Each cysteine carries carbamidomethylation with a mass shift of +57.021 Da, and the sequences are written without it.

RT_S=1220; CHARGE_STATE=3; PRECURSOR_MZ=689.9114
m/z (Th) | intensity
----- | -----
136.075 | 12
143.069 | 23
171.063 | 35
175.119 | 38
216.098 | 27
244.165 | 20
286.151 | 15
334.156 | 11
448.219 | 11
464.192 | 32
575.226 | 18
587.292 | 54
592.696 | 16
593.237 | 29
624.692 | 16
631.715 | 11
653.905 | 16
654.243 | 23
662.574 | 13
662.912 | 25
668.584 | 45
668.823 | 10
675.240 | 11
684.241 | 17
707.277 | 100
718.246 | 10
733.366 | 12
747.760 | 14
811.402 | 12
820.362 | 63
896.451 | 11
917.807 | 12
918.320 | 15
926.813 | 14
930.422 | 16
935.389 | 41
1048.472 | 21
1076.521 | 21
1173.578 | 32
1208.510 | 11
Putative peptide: no reliable match
Neutral mass: 2066.712 Da

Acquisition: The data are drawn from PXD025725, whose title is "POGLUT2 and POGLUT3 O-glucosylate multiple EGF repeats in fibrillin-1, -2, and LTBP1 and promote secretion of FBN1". This one is from Homo sapiens. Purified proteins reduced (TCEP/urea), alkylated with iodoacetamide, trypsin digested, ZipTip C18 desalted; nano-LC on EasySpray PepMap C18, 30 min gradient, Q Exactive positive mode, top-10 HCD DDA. Recorded for this sample: strain: HEK293T; material: recombinant protein purified from conditioned medium; genotype: POGLUT2 and POGLUT3 double knockout; protein: FBN1 C-terminal fragment. The sample was digested using trypsin. Spectra from Q Exactive, fragmentation method HCD.